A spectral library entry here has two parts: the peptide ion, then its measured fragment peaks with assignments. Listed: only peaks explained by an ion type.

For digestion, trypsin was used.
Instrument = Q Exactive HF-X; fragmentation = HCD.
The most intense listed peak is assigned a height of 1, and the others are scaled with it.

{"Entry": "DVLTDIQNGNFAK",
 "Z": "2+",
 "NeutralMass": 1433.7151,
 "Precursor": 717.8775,
 "mz_values": [101.073, 120.083, 129.104, 147.115, 187.110, 187.146, 201.126, 215.106, 215.141, 217.085, 218.153, 312.159, 328.191, 330.170, 365.223, 429.241, 526.257, 536.289, 650.335, 761.371, 778.395, 891.480, 1006.510, 1090.533, 1107.559, 1220.641],
 "intensity_values": [0.10, 0.16, 0.07, 0.11, 0.92, 0.12, 0.09, 1.00, 0.17, 0.06, 0.11, 0.12, 0.27, 0.20, 0.09, 0.10, 0.07, 0.13, 0.27, 0.22, 0.26, 0.22, 0.38, 0.06, 0.45, 0.13],
 "annotation": ["immonium Q", "immonium F", "y1-H2O", "y1", "a2", "LT-CO internal", "y2-NH3", "b2", "LT internal", "TD internal", "y2", "LTD-H2O internal", "b3", "LTD internal", "y3", "b4", "b5-H2O", "y5", "y6", "y7-NH3", "y7", "y8", "y9", "y10-NH3", "y10", "y11"]}
Match probability: 99%

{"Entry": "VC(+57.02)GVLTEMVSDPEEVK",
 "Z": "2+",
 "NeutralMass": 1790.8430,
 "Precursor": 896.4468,
 "mz_values": [129.104, 130.088, 147.115, 232.115, 260.110, 289.136, 317.132, 356.151, 388.207, 416.202, 430.217, 501.294, 529.287, 601.326, 716.355, 803.389, 902.459, 1033.504, 1162.544, 1376.680, 1532.775],
 "intensity_values": [0.11, 0.09, 0.22, 0.10, 0.47, 0.09, 1.00, 0.08, 0.41, 0.39, 0.25, 0.12, 0.11, 0.96, 0.13, 0.34, 0.25, 0.30, 0.27, 0.46, 0.18],
 "annotation": ["y1-H2O", "y1-NH3", "y1", "a2", "b2", "a3", "b3", "PEE internal", "a4", "b4", "C(+57.02)GVL internal", "a5", "b5", "y5", "y6", "y7", "y8", "y9", "y10", "y12", "y14"]}
Match probability: 90%

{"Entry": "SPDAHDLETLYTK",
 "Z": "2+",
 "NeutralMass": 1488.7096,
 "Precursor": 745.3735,
 "mz_values": [110.073, 129.104, 130.088, 136.078, 147.115, 157.099, 185.095, 230.153, 248.164, 265.122, 282.113, 300.124, 371.160, 411.230, 480.228, 508.221, 560.295, 595.815, 623.249, 625.365, 653.330, 701.856, 736.364, 865.380, 867.494, 948.419, 966.430, 982.522, 1061.499, 1079.515, 1119.584, 1190.624, 1242.582, 1305.655],
 "intensity_values": [0.24, 0.42, 0.23, 0.61, 0.61, 0.30, 0.21, 0.19, 1.00, 0.15, 0.20, 0.51, 0.27, 0.53, 0.19, 0.24, 0.43, 0.42, 0.24, 0.18, 0.27, 0.40, 0.55, 0.20, 0.21, 0.15, 0.23, 0.54, 0.23, 0.35, 0.43, 0.15, 0.29, 0.15],
 "annotation": ["immonium H", "y1-H2O", "y1-NH3", "immonium Y", "y1", "a2", "b2", "y2-H2O", "y2", "YT internal", "b3-H2O", "b3", "b4", "y3", "a5", "b5", "y9 2+", "y10 2+", "b6", "y5", "y11 2+", "y12 2+", "precursor-H2O 2+", "b8", "y7", "b9-H2O", "b9", "y8", "b10-H2O", "b10", "y9", "y10", "b11", "y11"]}
Match probability: 99%

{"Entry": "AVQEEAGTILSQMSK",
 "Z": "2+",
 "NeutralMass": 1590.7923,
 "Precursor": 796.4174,
 "mz_values": [101.073, 129.104, 143.120, 147.115, 171.115, 173.131, 201.126, 234.148, 258.112, 299.175, 365.189, 387.156, 428.218, 557.262, 580.284, 693.367, 702.355, 806.454, 907.495, 964.525, 1035.563, 1164.607, 1293.654],
 "intensity_values": [0.55, 0.30, 0.61, 0.26, 0.47, 0.53, 0.42, 0.28, 0.50, 0.60, 0.28, 0.31, 0.22, 0.23, 0.69, 0.67, 0.62, 0.35, 0.47, 1.00, 0.80, 0.46, 0.52],
 "annotation": ["immonium Q", "y1-H2O", "a2", "y1", "b2", "LS-CO internal", "LS internal", "y2", "QE internal", "b3", "y3", "QEE internal", "b4", "b5", "y5", "y6", "y13-H2O 2+", "y7", "y8", "y9", "y10", "y11", "y12"]}
Match probability: 99%

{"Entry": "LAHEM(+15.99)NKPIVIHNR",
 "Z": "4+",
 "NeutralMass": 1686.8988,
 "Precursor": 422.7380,
 "mz_values": [110.073, 157.136, 175.122, 183.152, 185.131, 211.147, 213.617, 226.122, 267.113, 270.159, 283.512, 289.166, 310.216, 319.694, 322.192, 376.705, 376.958, 394.467, 394.717, 424.765, 426.227, 501.939, 525.622, 525.784, 526.282, 539.312, 638.383, 751.467, 848.521],
 "intensity_values": [0.72, 0.44, 0.20, 0.61, 0.19, 0.33, 0.29, 0.21, 0.14, 0.11, 0.12, 0.34, 0.15, 0.14, 0.13, 0.41, 0.32, 0.14, 0.15, 0.65, 1.00, 0.31, 0.18, 0.19, 0.19, 0.66, 0.84, 0.18, 0.29],
 "annotation": ["immonium H", "a2", "y1", "PI-CO internal", "b2", "PI internal", "y3 2+", "b4 2+", "HE internal", "y4 2+", "y7 3+", "y2", "PIV internal", "y5 2+", "b3", "y12 4+", "y12 4+ 13C", "y13 4+", "y13 4+ 13C", "y7 2+", "y3", "y12 3+", "y13 3+", "b9 2+", "b9 2+ 13C", "y4", "y5", "y6", "y7"]}
Match probability: 99%